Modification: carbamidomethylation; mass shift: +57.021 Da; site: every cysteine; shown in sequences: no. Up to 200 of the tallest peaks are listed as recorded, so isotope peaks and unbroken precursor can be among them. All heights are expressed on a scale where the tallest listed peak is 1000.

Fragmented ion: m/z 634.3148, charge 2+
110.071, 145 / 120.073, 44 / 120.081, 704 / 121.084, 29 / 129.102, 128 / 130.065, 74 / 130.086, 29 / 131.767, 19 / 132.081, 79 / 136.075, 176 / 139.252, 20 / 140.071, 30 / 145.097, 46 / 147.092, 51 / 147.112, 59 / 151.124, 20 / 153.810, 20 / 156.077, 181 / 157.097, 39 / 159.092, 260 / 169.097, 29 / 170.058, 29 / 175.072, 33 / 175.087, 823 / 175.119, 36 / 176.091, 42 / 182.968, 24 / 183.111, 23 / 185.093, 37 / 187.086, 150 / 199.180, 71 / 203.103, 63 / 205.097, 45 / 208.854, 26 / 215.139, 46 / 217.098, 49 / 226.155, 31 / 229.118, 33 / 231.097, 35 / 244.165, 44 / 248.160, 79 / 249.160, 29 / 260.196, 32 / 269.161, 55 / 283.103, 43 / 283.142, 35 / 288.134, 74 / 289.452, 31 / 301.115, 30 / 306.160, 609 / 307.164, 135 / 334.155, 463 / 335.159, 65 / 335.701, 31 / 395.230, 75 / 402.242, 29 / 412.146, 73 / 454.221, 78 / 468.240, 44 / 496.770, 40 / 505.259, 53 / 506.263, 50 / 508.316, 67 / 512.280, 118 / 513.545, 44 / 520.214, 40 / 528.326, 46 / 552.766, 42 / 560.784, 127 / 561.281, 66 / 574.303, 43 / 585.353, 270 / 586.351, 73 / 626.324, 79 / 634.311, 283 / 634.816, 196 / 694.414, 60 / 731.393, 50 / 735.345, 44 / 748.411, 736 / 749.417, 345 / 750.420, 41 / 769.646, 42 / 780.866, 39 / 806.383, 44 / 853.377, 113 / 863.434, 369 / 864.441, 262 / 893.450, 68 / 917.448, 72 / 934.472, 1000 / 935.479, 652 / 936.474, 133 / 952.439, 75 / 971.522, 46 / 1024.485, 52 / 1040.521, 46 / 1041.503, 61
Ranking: {"FWADYGQRPK": "99%"}
PTMs: none
Chemical formula: C60H82N16O15
Theoretical neutral mass: 1266.6146 Da
Intensity explained: 63%
Cleavages seen: 8 of 9
From protein: Low-density lipoprotein receptor-related protein 2 (LRP2, P98164)
Organism: Homo sapiens
Residues the ladder does not order: Q7-R8
Peak assignments: 120.08 [F immonium] | 121.08 [F immonium isotope] | 129.10 [y1-H2O] | 130.09 [y1-NH3] | 136.08 [Y immonium] | 147.11 [y1] | 159.09 [W immonium] | 226.16 [y2-H2O] | 244.17 [y2] | 306.16 [a2] | 307.16 [a2 isotope] | 334.16 [b2] | 335.16 [b2 isotope] | 520.21 [b4] | 528.33 [y4] | 560.78 [y9^2+] | 561.28 [y9^2+ isotope] | 585.35 [y5] | 586.35 [y5 isotope] | 634.31 [prec^2+] | 634.82 [prec^2+ isotope] | 731.39 [y6-NH3] | 748.41 [y6] | 749.42 [y6 isotope] | 750.42 [y6 2nd isotope] | 863.43 [y7] | 864.44 [y7 isotope] | 917.45 [y8-NH3] | 934.47 [y8] | 935.48 [y8 isotope] | 936.47 [y8 2nd isotope]

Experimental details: Taxonomy: Homo sapiens. Fragmentation was carried out by HCD.